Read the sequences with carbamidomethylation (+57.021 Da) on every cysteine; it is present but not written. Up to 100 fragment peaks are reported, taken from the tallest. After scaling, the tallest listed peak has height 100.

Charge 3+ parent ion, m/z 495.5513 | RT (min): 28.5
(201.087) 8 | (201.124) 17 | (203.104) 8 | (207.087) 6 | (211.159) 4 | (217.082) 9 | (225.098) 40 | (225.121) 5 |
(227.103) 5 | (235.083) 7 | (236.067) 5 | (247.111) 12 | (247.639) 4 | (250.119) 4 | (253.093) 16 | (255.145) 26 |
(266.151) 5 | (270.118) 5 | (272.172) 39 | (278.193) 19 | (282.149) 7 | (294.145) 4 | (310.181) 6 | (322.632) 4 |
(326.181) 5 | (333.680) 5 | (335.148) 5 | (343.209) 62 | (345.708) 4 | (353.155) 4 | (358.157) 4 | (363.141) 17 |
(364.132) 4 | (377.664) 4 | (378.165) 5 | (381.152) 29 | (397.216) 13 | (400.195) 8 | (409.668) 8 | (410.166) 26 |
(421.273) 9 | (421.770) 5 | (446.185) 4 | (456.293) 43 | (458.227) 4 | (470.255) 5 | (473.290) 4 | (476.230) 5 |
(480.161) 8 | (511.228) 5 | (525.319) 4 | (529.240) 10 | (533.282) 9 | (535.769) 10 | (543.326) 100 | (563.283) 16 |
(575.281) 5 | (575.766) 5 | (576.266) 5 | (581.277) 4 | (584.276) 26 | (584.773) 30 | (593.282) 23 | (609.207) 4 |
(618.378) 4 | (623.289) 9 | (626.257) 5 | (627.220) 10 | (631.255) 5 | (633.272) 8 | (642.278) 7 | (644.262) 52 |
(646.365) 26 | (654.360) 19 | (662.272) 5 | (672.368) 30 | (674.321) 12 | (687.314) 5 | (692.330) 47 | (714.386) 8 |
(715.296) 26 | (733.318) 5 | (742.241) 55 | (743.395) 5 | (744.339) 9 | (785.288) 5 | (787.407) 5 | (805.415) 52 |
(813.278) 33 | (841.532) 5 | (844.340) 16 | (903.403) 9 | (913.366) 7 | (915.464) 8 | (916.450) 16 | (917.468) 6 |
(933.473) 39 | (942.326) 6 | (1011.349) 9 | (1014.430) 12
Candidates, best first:
- RS[+79.9663]SSEDAESLAPR (55%)
- RSS[+79.9663]SEDAESLAPR (35%)
- RSSS[+79.9663]EDAESLAPR (10%)
Positional isomers that this scan does not fully resolve.
Protein's organism: Homo sapiens
Precursor neutral mass: 1483.632 Da
What each peak is for the leading candidate: 201.087 [internal-AE] | 201.124 [internal-SL] | 217.082 [internal-SE] | 255.145 [y2-NH3] | 272.172 [y2] | 322.632 [b6-H3PO4^2] | 326.181 [y3-NH3] | 343.209 [y3] | 358.157 [b7-H3PO4^2] | 400.195 [b4-H3PO4] | 456.293 [y4] | 480.161 [b4-H2O] | 525.319 [y5-H2O] | 529.240 [b5-H3PO4] | 543.326 [y5] | 581.277 [y11^2] | 609.207 [b5-H2O] | 627.220 [b5] | 644.262 [b6-H3PO4] | 654.360 [y6-H2O] | 672.368 [y6] | 715.296 [b7-H3PO4] | 742.241 [b6] | 785.288 [a7] | 813.278 [b7] | 844.340 [b8-H3PO4] | 942.326 [b8] | 1011.349 [b9-H2O]

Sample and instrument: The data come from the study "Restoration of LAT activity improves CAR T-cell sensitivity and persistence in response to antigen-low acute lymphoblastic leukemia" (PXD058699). Species sampled: Homo sapiens. Conditions of this sample: strain: Jurkat (CD22BBz CAR clone) co-incubated with NALM6; material: cells; time: 15 min co-incubation; extract: phosphopeptides (TiO2 and Fe-NTA enrichment); fraction: high pH fraction 5. Digestion: trypsin. For these measurements the instrument was Q Exactive HF-X and fragmentation was done by HCD.